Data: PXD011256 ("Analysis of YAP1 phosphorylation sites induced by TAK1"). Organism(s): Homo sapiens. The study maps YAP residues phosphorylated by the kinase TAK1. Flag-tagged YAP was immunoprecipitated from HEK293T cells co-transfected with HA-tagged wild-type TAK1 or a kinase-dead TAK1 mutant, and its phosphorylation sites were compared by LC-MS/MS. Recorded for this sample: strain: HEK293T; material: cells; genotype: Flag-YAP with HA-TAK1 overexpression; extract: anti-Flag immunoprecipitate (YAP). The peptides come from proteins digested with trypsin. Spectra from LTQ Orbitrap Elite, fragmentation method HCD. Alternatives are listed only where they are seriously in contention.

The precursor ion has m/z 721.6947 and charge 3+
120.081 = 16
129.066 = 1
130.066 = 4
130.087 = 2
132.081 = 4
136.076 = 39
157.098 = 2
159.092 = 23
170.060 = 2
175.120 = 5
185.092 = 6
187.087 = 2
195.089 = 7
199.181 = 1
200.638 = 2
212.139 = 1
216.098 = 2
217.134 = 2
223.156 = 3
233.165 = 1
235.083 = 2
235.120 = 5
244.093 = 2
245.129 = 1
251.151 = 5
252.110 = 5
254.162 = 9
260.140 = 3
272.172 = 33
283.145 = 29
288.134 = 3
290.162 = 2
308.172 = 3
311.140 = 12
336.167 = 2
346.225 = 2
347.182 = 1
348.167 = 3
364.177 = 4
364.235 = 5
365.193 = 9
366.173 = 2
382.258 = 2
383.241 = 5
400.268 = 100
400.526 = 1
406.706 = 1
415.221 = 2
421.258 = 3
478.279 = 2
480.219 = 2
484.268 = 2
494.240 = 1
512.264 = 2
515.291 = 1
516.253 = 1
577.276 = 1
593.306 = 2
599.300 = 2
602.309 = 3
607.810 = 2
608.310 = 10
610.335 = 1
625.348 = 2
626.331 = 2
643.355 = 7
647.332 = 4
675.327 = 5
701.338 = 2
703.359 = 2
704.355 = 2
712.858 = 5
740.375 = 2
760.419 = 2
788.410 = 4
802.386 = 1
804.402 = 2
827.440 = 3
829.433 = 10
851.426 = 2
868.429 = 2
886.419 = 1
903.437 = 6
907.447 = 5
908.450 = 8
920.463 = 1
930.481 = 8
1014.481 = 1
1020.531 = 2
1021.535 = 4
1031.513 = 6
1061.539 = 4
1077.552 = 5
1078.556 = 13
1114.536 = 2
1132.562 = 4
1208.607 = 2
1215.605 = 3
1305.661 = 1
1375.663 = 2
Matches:
1. YFLNHIDQTTTWQDPRK | very strong
PTMs: none
Mass error: +3.6 ppm
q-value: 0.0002
Protein match: Transcriptional coactivator YAP1 (YAP1, P46937)
Species: Homo sapiens
Observed mass: 2162.062 Da
Order taken from the database: Y1-F2, L3-H5, P15-K17
Ion assignments: imm(F) at 120.08, y1-NH3 at 130.09, imm(Y) at 136.08, imm(W) at 159.09, y3++ at 200.64, int DQ-CO at 216.10, int HI-CO at 223.16, int DQ at 244.09, int HI at 251.15, int NH at 252.11, int PR at 254.16, int TW-CO at 260.14, a2 at 283.15, int TW at 288.13, b2 at 311.14, int LNH at 365.19, y3-H2O at 382.26, y3-NH3 at 383.24, y3 at 400.27, y6-NH3++ at 406.71, y6++ at 415.22, int LNHI at 478.28, int NHID at 480.22, int HIDQ at 494.24, int FLNH at 512.26, y4 at 515.29, b8++ at 516.25, y5-H2O at 625.35, y5-NH3 at 626.33, y5 at 643.36, a5 at 647.33, b5 at 675.33, a6 at 760.42, b6 at 788.41, y13-H2O++ at 804.40, y6 at 829.43, b7-NH3 at 886.42, b7 at 903.44, y7 at 930.48, b9-H2O at 1114.54, y11 at 1375.66
Probable second peptide in the scan: ILHGLGFTPAMQR, charge 2, m/z 720.90; its peaks: y1 at 175.12, b3 at 364.24, b4 at 421.26, y5 at 602.31, y6 at 703.36, y8 at 907.45, y9 at 1020.53, y10 at 1077.55